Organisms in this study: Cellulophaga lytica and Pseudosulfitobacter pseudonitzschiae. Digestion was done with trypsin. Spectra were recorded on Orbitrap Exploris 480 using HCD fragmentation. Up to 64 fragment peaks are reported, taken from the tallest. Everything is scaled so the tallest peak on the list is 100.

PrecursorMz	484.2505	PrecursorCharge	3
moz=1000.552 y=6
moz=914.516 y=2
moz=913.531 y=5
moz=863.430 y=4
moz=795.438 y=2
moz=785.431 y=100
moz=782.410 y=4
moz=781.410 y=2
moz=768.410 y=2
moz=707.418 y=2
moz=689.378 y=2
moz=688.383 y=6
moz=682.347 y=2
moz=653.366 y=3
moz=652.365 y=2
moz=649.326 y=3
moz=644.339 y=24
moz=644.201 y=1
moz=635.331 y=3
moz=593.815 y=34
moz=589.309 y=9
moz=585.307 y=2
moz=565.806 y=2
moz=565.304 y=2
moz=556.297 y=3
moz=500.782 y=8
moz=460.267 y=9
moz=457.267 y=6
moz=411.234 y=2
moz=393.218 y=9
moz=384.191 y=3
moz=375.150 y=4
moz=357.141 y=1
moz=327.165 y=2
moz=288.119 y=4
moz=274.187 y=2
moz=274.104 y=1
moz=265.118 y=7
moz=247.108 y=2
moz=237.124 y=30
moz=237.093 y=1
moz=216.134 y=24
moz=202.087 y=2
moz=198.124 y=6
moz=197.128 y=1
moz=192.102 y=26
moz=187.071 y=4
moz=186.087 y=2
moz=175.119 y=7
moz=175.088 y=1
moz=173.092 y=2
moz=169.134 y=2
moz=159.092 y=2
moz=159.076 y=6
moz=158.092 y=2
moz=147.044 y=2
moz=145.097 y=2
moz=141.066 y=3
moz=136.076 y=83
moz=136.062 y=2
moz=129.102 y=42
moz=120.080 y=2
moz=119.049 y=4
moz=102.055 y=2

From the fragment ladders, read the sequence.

For precursor m/z 484.2505 and charge 3+: neutral mass 1449.730 Da.

Beginning at water plus a proton (19.018), read the y ions from the C-terminus:
y1 175.119: +156.101 = R
y2 274.187: +99.068 = V
y3 460.267: +186.080 = W
y4 589.309: +129.042 = E
y5 688.383: +99.074 = V
y6 785.431: +97.048 = P
y7 913.531: +128.100 = K
y8 1000.552: +87.021 = S
Delta (MH+ - last y): 450.18 = residues left unassigned

Reading, N- to C-terminus: <gap 450.18>SKPVEWVR (unresolved stretches are given as masses).

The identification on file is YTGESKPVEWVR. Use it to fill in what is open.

YTGE weighs 450.175, for the gap of 450.18.
Peptide mass: 1449.725 Da (calculated).

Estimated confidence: high, 99%
Fragment matches: y_1 (175.12), y_2 (274.19), y_3 (460.27), y_4 (589.31), y_5 (688.38), y_6 (785.43), y_6++ (393.22), y_7 (913.53), y_7++ (457.27), y_8 (1000.55), y_8++ (500.78), y_9++ (565.30), y_10++ (593.82), y_11++ (644.34), b_2 (265.12), y_1-NH3 (158.09), y_6-NH3 (768.41), y_9-H2O++ (556.30), y_10-NH3++ (585.31), y_11-H2O++ (635.33), b_2-H2O (247.11), a_2 (237.12), int(TG-H2O) (141.07), int(TG) (159.08), int(PV-CO) (169.13), int(GE) (187.07), int(PV) (197.13), int(SK-H2O) (198.12), int(SK) (216.13), int(GES) (274.10), int(TGE) (288.12), int(TGES) (375.15), imm(E) (102.06), imm(Y) (136.08), imm(W) (159.09), y_9++ iso1 (565.81)